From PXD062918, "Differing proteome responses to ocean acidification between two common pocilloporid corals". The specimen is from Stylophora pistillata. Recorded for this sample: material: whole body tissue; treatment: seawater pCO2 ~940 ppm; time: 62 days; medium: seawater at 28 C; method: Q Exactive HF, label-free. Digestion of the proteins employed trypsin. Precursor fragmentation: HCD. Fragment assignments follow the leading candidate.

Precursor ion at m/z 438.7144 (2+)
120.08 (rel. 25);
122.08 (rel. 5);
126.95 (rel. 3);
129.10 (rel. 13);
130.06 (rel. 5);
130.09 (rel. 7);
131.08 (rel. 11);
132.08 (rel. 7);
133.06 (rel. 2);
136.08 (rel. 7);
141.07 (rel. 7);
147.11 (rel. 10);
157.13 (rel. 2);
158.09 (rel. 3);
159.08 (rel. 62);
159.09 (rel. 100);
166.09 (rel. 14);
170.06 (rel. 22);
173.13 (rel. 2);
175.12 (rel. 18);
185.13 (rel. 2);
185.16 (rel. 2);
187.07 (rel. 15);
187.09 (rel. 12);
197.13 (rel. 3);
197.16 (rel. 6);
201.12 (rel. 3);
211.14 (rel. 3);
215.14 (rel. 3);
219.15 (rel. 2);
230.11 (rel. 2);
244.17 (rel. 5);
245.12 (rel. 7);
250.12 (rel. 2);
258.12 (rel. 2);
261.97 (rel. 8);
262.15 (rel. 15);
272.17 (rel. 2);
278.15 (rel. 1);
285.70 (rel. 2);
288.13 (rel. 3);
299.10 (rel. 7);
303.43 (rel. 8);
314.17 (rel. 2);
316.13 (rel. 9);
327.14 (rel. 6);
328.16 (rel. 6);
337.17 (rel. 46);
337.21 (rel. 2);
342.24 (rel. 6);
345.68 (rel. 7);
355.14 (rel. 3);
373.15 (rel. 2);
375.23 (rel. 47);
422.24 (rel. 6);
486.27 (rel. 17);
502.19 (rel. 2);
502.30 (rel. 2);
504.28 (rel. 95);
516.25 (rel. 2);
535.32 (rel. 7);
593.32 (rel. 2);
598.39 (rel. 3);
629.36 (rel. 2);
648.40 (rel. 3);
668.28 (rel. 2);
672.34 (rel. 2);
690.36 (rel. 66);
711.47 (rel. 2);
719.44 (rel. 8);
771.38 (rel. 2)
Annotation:
175.12 → y1
262.15 → y2
375.23 → y3
504.28 → y4
690.36 → y5
345.68 → y5++
187.07 → b2
373.15 → b3
502.19 → b4
158.09 → y1-NH3
245.12 → y2-NH3
486.27 → y4-H2O
672.34 → y5-H2O
337.17 → y5-NH3++
355.14 → b3-H2O
159.08 → a2
173.13 → int(IS-CO)
201.12 → int(IS)
258.12 → int(AW)
288.13 → int(WE-CO)
316.13 → int(WE)
516.25 → int(WEIS)
159.09 → Imm-W
Suggested sequence: DAWEISR, secure
Modified residues: none
Molecular formula: C38H57N11O13
Calculated mass: 875.4137 Da
Bond coverage: 5 of 6
From protein: Tyrosine-protein kinase (STK, A0A2B4RQ22)
Position in protein: 244-250
Taxon: Stylophora pistillata
Likely co-fragmented peptide: SAALIFQK (2+, m/z 439.26): y1 147.11, b3 230.11, y3 422.24, y4 535.32, y5 648.40, y6 719.44